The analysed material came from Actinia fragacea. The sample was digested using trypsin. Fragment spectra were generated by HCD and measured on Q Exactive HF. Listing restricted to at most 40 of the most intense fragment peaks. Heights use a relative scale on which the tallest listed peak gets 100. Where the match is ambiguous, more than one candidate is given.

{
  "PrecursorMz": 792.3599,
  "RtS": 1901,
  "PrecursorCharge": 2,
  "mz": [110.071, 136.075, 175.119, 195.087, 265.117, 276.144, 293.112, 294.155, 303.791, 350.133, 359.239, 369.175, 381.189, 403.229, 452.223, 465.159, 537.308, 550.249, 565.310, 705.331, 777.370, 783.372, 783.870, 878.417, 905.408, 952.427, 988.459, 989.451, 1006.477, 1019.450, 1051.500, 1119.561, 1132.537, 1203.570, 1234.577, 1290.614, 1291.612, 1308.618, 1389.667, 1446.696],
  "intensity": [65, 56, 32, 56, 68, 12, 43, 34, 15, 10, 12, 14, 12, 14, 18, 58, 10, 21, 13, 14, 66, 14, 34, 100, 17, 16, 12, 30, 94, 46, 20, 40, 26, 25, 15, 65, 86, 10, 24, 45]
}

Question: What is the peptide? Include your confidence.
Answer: YEGDIQTGSTELDR
Confidence: 0.99

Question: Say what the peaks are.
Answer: y1+ (175.119); y3+ (403.229); y7+ (777.370); y8+ (878.417); y9+ (1006.477); y10+ (1119.561); y11+ (1234.577); y12+ (1291.612); b2+ (293.112); b3+ (350.133); b4+ (465.159); y9-H2O+ (988.459); y9-NH3+ (989.451); a2+ (265.117); immonium Y (136.075)

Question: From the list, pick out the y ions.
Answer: y1, y3, y7, y8, y9, y10, y11 and y12.

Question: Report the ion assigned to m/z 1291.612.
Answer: At m/z 1291.612 the ion is y12+, which denotes the last 12 residues (GDIQTGSTELDR), charge 1+.

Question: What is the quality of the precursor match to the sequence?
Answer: We calculate m/z 792.3628, so the error is -3.7 ppm.